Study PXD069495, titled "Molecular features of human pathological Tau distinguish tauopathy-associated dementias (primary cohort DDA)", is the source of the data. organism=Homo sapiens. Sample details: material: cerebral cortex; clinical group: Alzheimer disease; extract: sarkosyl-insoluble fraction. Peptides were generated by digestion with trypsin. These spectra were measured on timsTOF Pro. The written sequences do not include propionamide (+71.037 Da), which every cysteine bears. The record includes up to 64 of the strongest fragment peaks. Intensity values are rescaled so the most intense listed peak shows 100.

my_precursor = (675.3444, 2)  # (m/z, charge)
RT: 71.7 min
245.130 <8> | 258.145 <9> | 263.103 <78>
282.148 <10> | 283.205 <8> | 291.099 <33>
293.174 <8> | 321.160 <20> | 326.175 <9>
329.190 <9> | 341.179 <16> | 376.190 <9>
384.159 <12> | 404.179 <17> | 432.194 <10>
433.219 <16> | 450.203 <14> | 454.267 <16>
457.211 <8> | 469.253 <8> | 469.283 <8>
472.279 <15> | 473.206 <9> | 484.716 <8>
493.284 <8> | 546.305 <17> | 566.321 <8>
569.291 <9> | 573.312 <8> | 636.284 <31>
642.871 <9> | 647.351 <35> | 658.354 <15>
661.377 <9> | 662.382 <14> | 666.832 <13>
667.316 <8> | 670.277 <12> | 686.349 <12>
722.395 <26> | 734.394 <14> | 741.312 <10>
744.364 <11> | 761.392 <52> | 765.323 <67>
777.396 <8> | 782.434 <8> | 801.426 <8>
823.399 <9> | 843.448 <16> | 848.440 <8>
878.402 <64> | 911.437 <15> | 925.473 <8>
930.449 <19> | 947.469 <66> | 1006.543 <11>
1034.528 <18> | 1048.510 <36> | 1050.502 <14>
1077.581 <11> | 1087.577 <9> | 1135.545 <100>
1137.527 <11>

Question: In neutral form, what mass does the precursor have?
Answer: The m/z less the proton mass (1.00728), all multiplied by 2, is 1348.674 Da.

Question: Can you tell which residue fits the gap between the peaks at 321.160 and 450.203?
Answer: The distance between the peaks is 129.043, which fits the residue mass of glutamate (E), 129.043.

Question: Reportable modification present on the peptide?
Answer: Nope.

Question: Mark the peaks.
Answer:
| m/z | ion |
|---|---|
| 1135.545 | y9 |
| 765.323 | y5 |
| 878.402 | y6 |
| 1048.510 | y8 |
| 636.284 | y4 |
| 321.160 | y2 |
| 454.267 | b5-H2O |
| 341.179 | b4-H2O |
| 472.279 | b5 |
| 450.203 | y3 |
| 666.832 | prec-NH3++ |
| 432.194 | y3-H2O |
| 258.145 | LSG internal |

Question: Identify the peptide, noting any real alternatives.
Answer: TLSGLLEWECK
P(correct): 0.99

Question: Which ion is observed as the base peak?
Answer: The signal at m/z 1135.545 is annotated y9: the last 9 residues (SGLLEWECK), charge 1+.